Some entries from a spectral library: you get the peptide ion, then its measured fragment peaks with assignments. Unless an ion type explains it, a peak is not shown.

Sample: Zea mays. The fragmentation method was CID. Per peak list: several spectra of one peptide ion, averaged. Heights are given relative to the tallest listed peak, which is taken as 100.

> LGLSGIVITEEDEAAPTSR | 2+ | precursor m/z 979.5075
428.2438 → 22 <b5>
460.2445 → 100 <y4>
513.3316 → 43 <a6>
531.2823 → 50 <y5>
541.3229 → 38 <b6>
602.3219 → 14 <y6>
640.3919 → 81 <b7>
731.3622 → 26 <y7>
753.4790 → 91 <b8>
854.5206 → 33 <b9>
970.4922 → 14 <parent-H2O^2>
975.4388 → 25 <y9>
1104.4625 → 36 <y10>
1205.5089 → 90 <y11>
1318.6000 → 23 <y12>
1417.6749 → 18 <y13>
Confidence: confident